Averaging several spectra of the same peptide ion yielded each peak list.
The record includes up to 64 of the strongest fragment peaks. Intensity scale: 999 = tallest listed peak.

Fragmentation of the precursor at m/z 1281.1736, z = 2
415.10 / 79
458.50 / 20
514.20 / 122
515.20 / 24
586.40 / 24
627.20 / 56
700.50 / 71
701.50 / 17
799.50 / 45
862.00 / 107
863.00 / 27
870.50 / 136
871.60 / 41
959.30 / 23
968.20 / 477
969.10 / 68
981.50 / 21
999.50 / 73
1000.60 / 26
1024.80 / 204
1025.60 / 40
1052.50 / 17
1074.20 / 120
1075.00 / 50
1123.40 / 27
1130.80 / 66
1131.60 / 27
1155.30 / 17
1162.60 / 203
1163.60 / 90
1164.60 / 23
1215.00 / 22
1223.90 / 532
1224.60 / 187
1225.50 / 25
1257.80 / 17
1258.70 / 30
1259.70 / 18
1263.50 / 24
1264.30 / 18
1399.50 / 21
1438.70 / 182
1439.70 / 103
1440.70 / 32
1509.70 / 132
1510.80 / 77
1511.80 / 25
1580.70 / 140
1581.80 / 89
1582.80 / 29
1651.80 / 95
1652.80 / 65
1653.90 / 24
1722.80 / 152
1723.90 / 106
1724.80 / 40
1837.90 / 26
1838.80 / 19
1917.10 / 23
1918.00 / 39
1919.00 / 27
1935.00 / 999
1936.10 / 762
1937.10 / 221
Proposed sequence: DWLVIPDAAAAYIYEAVNKVSPR
Probability: 0.99
Lower-ranked matches: n/a
Elemental formula: C119H181N29O34; Calculated monoisotopic mass: 2560.3326 Da; Source protein: Apovitellenin-1 (P02659); Protein positions: 34-56; Taxon: Gallus gallus
Fragment assignments: 415.10 is b3; 514.20 is b4; 515.20 is b4 isotope; 586.40 is y5; 627.20 is b5; 799.50 is y7; 862.00 is y16^2+; 870.50 is y8; 871.60 is y8 isotope; 968.20 is y18^2+; 999.50 is y9; 1000.60 is y9 isotope; 1024.80 is y19^2+; 1052.50 is b10; 1074.20 is y20^2+; 1123.40 is b11; 1130.80 is y21^2+; 1162.60 is y10; 1163.60 is y10 isotope; 1223.90 is y22^2+; 1438.70 is y12; 1439.70 is y12 isotope; 1509.70 is y13; 1510.80 is y13 isotope; 1580.70 is y14; 1581.80 is y14 isotope; 1651.80 is y15; 1652.80 is y15 isotope; 1722.80 is y16; 1723.90 is y16 isotope; 1837.90 is y17; 1838.80 is y17 isotope; 1918.00 is y18-NH3; 1919.00 is y18-NH3 isotope; 1935.00 is y18; 1936.10 is y18 isotope

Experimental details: Sample origin: Gallus gallus. Method used for fragmentation: CID. Fragments were measured at unit resolution, so match them within 0.5 m/z.